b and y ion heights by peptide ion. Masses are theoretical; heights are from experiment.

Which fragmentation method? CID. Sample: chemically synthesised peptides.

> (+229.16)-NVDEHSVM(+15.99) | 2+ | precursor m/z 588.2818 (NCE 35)
166.053	2	y1
265.122	12	y2
344.213	4	b1
352.154	9	y3
412.709	34	b5++
443.282	4	b2
456.225	100	b6++
489.213	18	y4
505.759	52	b7++
558.308	95	b3
618.255	25	y5
687.351	25	b4
824.410	43	b5
911.442	25	b6
1010.510	5	b7

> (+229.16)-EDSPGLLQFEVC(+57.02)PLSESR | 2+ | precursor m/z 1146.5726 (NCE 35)
359.213	13	b1
391.194	2	y3
474.240	100	b2
478.226	4	y4
561.272	27	b3
591.310	3	y5
658.325	3	b4
688.362	25	y6
715.346	16	b5
732.861	1	y12++
789.403	2	y13++
817.914	2	y14++
828.430	31	b6
848.393	35	y7
866.440	3	y15++
941.514	29	b7
947.461	34	y8
1069.573	33	b8
1076.504	23	y9
1216.641	14	b9
1223.573	29	y10
1345.684	32	b10
1351.631	27	y11
1444.752	26	b11
1464.715	25	y12
1577.799	6	y13
1604.783	15	b12
1634.821	20	y14
1731.873	47	y15
1814.920	8	b14
1818.906	82	y16
1901.952	1	b15
1933.932	7	y17

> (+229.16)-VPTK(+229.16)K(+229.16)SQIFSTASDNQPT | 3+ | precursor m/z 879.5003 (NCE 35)
329.239	3	b1
621.431	1	b5++
728.976	3	b7++
785.518	7	b8++
859.053	11	b9++
902.569	4	b10++
953.092	6	b11++
988.611	10	b12++
1032.127	6	b13++
1089.641	23	b14++
1146.662	14	b15++
1154.631	9	y17++
1210.691	100	b16++
1241.855	3	b5

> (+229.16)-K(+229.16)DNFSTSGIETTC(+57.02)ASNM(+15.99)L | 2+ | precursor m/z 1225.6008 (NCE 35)
587.428	9	b1
702.455	64	b2
704.895	9	b9++
711.280	9	y6
769.417	23	b10++
812.328	5	y7
816.498	9	b3
819.941	9	b11++
870.464	9	b12++
913.375	5	y8
950.480	14	b13++
963.566	18	b4
985.998	45	b14++
1029.514	32	b15++
1042.418	5	y9
1050.598	14	b5
1086.536	100	b16++
1151.646	32	b6
1160.053	55	b17++
1238.678	9	b7
1295.700	14	b8
1408.784	50	b9
1537.826	50	b10
1638.874	18	b11
1739.922	14	b12
1748.747	9	y16
1970.989	9	b14

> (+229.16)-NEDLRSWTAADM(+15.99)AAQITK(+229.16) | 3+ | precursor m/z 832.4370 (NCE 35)
376.276	14	y1
473.256	9	b2
477.323	32	y2
588.283	86	b3
590.407	23	y3
651.836	5	b9++
687.354	9	b10++
701.367	9	b4
718.466	18	y4
744.868	91	b11++
789.503	18	y5
818.385	9	b12++
853.904	14	b13++
857.468	23	b5
860.540	9	y6
889.422	18	b14++
944.500	18	b6
953.452	32	b15++
954.514	100	y15++
1007.576	27	y7
1009.994	14	b16++
1012.028	5	y16++
1060.518	5	b17++
1130.579	5	b7

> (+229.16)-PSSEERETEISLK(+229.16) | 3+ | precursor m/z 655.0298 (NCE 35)
327.223	1	b1
345.242	2	y4++
376.276	21	y1
414.255	4	b2
458.240	10	b6++
460.287	2	y6++
489.360	15	y2
501.287	8	b3
522.762	11	b7++
573.285	8	b8++
576.392	46	y3
602.859	40	y8++
630.330	65	b4
637.807	58	b9++
667.380	100	y9++
689.476	35	y4
694.349	6	b10++
731.901	5	y10++
737.865	16	b11++
759.372	24	b5
775.417	10	y11++
794.407	14	b12++
818.518	14	y5
919.566	11	y6
1048.609	10	y7
1274.606	1	b9
1387.690	2	b10

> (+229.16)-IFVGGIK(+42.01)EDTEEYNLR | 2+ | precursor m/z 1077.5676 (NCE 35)
343.254	38	b1
490.323	89	b2
558.337	2	b8++
565.309	17	y4
589.391	37	b3
646.413	38	b4
694.352	14	y5
703.434	13	b5
816.518	34	b6
823.394	9	y6
924.442	100	y7
986.624	24	b7
1039.469	34	y8
1115.666	39	b8
1168.512	27	y9
1230.693	43	b9
1338.617	12	y10
1451.701	11	y11
1460.783	12	b11
1565.744	13	y13
1589.826	12	b12
1664.813	7	y14
1811.881	9	y15
1980.016	10	b15

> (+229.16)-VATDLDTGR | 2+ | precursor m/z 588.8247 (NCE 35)
175.119	4	y1
232.140	1	y2
329.239	9	b1
333.188	79	y3
338.667	2	y6++
389.190	2	y7++
400.276	10	b2
424.709	4	y8++
448.215	6	y4
501.323	20	b3
561.299	83	y5
616.350	57	b4
676.326	3	y6
729.434	7	b5
777.374	6	y7
844.461	100	b6
848.411	12	y8
945.509	4	b7
1002.531	6	b8